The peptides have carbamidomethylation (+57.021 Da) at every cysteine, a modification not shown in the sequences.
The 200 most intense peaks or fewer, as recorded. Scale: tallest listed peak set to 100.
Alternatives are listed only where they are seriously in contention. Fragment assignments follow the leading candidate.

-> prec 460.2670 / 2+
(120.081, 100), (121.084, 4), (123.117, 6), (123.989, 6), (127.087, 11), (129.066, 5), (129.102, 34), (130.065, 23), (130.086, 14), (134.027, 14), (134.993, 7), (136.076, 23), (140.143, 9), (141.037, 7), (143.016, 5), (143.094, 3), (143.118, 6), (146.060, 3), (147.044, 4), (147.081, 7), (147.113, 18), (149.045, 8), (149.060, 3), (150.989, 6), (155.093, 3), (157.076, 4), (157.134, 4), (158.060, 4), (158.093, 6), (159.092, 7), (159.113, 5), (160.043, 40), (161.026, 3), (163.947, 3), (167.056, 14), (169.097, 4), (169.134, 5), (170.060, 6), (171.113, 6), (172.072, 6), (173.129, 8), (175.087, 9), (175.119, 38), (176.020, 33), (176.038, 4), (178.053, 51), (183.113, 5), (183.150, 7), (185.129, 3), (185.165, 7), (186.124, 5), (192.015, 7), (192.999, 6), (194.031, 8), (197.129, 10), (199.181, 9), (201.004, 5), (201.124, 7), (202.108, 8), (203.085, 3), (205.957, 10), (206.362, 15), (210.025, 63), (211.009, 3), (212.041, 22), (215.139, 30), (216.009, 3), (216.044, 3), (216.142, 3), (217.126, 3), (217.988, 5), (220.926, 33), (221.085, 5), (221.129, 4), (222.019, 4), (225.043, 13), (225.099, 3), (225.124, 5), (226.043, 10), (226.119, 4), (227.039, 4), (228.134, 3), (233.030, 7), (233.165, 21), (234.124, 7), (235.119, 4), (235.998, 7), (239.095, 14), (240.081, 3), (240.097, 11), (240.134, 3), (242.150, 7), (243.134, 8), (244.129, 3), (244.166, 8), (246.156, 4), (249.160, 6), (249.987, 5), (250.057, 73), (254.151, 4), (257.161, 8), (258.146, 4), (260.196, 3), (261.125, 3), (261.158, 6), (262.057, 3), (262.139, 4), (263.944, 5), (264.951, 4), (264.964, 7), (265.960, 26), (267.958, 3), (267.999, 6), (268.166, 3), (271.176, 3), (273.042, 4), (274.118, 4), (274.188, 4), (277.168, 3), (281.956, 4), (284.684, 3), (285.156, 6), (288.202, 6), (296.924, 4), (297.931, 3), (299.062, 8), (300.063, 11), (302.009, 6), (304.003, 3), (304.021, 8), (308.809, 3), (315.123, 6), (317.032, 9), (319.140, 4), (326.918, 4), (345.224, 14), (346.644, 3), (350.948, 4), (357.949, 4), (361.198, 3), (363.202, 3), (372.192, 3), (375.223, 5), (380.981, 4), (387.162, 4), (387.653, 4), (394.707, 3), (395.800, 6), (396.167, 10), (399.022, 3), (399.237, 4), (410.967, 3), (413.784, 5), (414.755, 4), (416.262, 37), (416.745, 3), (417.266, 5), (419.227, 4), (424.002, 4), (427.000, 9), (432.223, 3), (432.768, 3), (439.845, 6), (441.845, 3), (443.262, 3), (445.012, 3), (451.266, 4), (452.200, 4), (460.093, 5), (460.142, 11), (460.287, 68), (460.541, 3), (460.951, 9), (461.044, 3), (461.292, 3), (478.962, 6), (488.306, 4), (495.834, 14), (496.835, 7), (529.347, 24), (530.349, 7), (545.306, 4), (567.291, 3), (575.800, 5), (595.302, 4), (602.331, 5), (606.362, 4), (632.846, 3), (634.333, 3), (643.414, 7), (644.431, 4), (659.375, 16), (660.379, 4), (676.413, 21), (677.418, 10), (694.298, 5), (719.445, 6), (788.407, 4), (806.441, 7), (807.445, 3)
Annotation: imm F (120.081), imm F 13C (121.084), y1-18 (129.102), y1-17 (130.086), y1 (147.113), a2 (233.165), y2-18 (244.129), b2 (261.158), y2 (262.139), y3 (375.223), b4 (432.223), y4 (488.306), b5 (545.306), y6 (659.375), y6 13C (660.379), y7 (806.441), y7 13C (807.445)
First choice: LFGNILDK (prob. 90%)
Modified residues: none; Calculated monoisotopic mass: 918.5175 Da; Error: +2.2 ppm; Bond coverage: 6 of 7; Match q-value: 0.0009; Protein match: DNA (cytosine-5)-methyltransferase 1 (DNMT1, P26358); Neutral mass: 918.519 Da

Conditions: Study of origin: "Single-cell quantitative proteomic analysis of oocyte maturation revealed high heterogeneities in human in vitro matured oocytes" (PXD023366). Sample from Homo sapiens. Sample details: material: oocyte (single cell); time: metaphase II; treatment: in vitro maturation. Cleavage enzyme: trypsin. Precursors were fragmented using HCD; instrument: Q Exactive HF.